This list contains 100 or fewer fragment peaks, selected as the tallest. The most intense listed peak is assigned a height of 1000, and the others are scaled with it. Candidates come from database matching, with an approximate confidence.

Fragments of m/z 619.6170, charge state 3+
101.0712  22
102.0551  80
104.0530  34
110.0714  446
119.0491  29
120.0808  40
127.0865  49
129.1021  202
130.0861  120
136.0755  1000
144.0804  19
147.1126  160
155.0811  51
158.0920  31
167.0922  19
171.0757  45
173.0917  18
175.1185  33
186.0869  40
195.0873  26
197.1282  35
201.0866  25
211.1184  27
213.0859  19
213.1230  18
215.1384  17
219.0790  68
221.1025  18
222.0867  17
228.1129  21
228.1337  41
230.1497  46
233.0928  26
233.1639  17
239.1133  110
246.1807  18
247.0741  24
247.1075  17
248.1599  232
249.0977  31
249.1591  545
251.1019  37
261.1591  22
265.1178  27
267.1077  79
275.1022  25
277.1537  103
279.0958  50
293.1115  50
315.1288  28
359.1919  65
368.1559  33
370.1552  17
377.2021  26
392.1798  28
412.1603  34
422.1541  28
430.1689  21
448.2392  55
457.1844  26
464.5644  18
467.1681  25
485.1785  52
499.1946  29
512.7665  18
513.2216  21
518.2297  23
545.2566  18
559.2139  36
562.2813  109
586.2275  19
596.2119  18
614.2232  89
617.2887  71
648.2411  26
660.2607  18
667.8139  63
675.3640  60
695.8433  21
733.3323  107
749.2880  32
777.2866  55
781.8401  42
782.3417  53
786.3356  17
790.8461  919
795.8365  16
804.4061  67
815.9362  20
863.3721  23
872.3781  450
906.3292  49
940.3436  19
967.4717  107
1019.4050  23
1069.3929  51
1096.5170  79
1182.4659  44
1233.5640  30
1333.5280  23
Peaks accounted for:
102.0551  imm(E)
104.0530  imm(M)
110.0714  imm(H)
129.1021  y1-H2O
130.0861  y1-NH3
136.0755  imm(Y)
147.1126  y1
158.0920  internal NA-CO
173.0917  internal AE-CO
186.0869  internal NA
201.0866  internal AE
211.1184  internal TH-CO
219.0790  internal DM-CO
221.1025  internal TH-H2O
228.1337  internal IN
230.1497  y2-H2O
233.0928  internal MT
239.1133  internal TH
247.0741  internal DM
248.1599  y2
249.0977  internal HE-H2O
249.1591  a2
251.1019  internal YD-CO
265.1178  internal EY-CO
267.1077  internal HE
275.1022  internal EY-H2O
277.1537  b2
279.0958  internal YD
293.1115  internal EY
315.1288  internal NAE
359.1919  y3-H2O
368.1559  internal THE
370.1552  internal MTH
377.2021  y3
392.1798  b3
412.1603  internal HEY-H2O
422.1541  internal EYE
430.1689  internal HEY
448.2392  y4
485.1785  internal DMTH
499.1946  internal MTHE
545.2566  y5-NH3
559.2139  internal HEYE
562.2813  y5
617.2887  y10++
667.8139  y11++
675.3640  y6
733.3323  y12++
781.8401  y13-H2O++
782.3417  y13-H2O++ isotope
790.8461  y13++
804.4061  y7
863.3721  y14-H2O++
872.3781  y14++
967.4717  y8
1096.5170  y9
1182.4659  b9
1233.5640  y10
Candidate: LYDMTHEYEINAETK
Conf.: 99%
Modifications: none
Mass error: -0.4 ppm
Share of listed intensity explained: 85%
Bonds covered: 14 of 14
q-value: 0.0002

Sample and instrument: This sample is of Brugia malayi origin. Sample details: material: whole worms; time: adult male; treatment: PNGase F deglycosylation in 18O water; extract: total tryptic peptides (no enrichment). Proteins were subjected to digestion with trypsin. Instrument used: Q Exactive.